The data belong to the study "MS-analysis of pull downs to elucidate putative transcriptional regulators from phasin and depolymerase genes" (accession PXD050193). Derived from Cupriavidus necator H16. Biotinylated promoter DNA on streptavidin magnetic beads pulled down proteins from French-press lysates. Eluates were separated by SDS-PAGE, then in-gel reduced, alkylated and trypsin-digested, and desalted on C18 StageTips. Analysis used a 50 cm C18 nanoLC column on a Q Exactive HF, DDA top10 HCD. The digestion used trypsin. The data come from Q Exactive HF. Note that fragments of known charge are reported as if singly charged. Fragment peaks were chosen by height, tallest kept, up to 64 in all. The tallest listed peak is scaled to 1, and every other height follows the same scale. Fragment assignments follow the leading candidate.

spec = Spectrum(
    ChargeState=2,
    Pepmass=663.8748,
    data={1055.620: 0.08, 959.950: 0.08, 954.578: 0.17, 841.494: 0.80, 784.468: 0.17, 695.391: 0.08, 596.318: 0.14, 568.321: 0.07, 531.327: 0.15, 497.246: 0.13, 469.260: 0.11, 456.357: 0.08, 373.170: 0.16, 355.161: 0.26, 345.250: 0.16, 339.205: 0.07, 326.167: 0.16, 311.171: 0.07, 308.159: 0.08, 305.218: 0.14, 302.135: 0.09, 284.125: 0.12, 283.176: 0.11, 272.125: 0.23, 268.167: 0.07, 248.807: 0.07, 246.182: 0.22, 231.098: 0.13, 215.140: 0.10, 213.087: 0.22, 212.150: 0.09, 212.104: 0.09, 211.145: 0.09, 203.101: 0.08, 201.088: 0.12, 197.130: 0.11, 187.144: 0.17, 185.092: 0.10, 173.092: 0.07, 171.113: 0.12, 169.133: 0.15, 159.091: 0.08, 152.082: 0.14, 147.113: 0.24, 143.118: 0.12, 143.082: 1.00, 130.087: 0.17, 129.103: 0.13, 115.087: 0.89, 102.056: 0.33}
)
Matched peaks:
  102.056 imm(E)
  115.087 a2
  129.103 y1-H2O
  130.087 y1-NH3
  143.082 b2
  143.118 LG-CO internal
  147.113 y1
  159.091 imm(W)
  169.133 PV-CO internal
  171.113 LG internal
  173.092 AE-CO internal
  187.144 TL-CO internal
  197.130 PV internal
  201.088 AE internal
  203.101 ET-CO internal
  212.104 GGP internal
  213.087 ET-H2O internal
  215.140 TL internal
  231.098 ET internal
  246.182 y2
  272.125 b3
  284.125 AET-H2O internal
  302.135 AET internal
  311.171 GGPV internal
  345.250 y3
  355.161 b4-H2O
  373.170 b4
  531.327 y4
  784.468 y7
  841.494 y8
  954.578 y9
  1055.620 y10
Best hit: AAETLGGPVWVVK
Est. probability: 0.99
Mods: none; Formula: C62H99N15O17; Precursor mass error: +0.5 ppm; Matched intensity: 79%; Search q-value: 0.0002; Protein match: Succinate--CoA ligase [ADP-forming] subunit beta (sucC, Q0KE75); Position in protein: 34-46; Species: Cupriavidus necator; Observed mass: 1325.735 Da